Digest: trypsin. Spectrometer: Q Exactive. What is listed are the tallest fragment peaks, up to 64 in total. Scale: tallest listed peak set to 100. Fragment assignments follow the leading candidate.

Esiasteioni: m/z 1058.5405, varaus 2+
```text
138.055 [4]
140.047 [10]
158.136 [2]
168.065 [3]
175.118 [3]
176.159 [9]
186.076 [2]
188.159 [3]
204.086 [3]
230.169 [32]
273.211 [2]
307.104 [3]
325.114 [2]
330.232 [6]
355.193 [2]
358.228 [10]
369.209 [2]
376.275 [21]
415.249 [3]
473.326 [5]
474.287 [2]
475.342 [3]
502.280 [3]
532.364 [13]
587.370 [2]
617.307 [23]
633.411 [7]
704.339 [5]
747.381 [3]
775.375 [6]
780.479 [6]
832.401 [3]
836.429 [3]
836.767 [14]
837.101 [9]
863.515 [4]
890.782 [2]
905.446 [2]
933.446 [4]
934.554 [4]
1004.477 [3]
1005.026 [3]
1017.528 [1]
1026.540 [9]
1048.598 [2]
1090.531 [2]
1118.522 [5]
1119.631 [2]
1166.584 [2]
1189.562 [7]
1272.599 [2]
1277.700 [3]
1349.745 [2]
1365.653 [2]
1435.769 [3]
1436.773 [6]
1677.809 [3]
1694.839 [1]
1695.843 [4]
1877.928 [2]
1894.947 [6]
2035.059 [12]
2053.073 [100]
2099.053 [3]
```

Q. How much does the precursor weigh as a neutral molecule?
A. (m/z − 1.00728) × 2 = 2115.066 Da.

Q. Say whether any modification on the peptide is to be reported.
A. Yes, as follows: a TMT 6/10/11-plex tag on the N-terminus, oxidation on M12 and a TMT 6/10/11-plex tag on K17.

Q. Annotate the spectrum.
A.
| m/z | ion |
|---|---|
| 230.169 | intact tag |
| 330.232 | a1 |
| 358.228 | b1 |
| 376.275 | y1 |
| 415.249 | b2 |
| 474.287 | a3 |
| 475.342 | y2 |
| 502.280 | b3 |
| 532.364 | y3 |
| 617.307 | b4 |
| 633.411 | y4 |
| 704.339 | b5 |
| 747.381 | a6 |
| 775.375 | b6 |
| 780.479 | y5 |
| 832.401 | b7 |
| 863.515 | y6-CH4SO |
| 905.446 | a8 |
| 933.446 | b8 |
| 934.554 | y7-CH4SO |
| 1004.477 | b9 |
| 1026.540 | prec-CH4SO²⁺ |
| 1048.598 | y8-CH4SO |
| 1090.531 | a10 |
| 1118.522 | b10 |
| 1119.631 | y9-CH4SO |
| 1189.562 | b11 |
| 1272.599 | b12-CH4SO |
| 1277.700 | y11-CH4SO |
| 1435.769 | y13-CH4SO |
| 1694.839 | y16-CH4SO |

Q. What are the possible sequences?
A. [+229.1629]-QGSDSAGTANAM[+15.9949]FTGVK[+229.1629]
Probability correct: 99%

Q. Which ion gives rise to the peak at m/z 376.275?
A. m/z 376.275 is assigned as y1, that is, the last residue (K), charge 1+.

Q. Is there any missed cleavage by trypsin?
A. Zero.